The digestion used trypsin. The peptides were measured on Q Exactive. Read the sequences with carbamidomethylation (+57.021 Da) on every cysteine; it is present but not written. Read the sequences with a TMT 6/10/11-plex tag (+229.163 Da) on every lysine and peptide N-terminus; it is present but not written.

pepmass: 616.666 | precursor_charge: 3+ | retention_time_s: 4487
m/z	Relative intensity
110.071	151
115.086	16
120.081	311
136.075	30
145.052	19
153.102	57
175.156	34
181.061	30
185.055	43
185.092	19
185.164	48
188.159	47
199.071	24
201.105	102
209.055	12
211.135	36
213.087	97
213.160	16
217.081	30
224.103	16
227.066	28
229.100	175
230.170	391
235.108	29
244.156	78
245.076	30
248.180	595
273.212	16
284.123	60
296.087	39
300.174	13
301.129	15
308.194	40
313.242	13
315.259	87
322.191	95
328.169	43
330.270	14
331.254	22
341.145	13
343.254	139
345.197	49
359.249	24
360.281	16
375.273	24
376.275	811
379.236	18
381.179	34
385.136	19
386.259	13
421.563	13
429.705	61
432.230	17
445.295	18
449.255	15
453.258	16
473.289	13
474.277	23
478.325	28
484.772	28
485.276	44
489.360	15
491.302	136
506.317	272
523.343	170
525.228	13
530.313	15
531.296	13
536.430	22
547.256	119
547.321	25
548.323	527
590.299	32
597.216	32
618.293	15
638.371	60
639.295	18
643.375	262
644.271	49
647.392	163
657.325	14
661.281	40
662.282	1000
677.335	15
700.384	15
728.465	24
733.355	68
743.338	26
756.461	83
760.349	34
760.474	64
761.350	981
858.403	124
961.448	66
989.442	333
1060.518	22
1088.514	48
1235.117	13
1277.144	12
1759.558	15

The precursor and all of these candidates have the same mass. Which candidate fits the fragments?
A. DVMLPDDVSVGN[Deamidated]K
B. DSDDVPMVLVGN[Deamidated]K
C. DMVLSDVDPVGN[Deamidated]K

B
b and y ions with a match: 5 for A, 13 for B and 5 for C.

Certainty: almost certain, 99%
Fragment assignments:
b4: 662.28
b5: 761.35
y1: 376.28
y3: 548.32
whole tag: 230.17
b7: 989.44
internal PM: 229.10
y4: 647.39
y2: 491.30
b6: 858.40
b3: 547.26
internal PM-CO: 201.11
a5: 733.36
a7: 961.45
y5: 760.47
b4-H2O: 644.27
b1: 345.20
b8: 1088.51
internal VL-CO: 185.16
internal VPM: 328.17
b5-H2O: 743.34
y1-NH3: 359.25
y2-NH3: 474.28
a8: 1060.52
b2: 432.23
internal VL: 213.16
y3-H2O: 530.31
y3-NH3: 531.30
y2-H2O: 473.29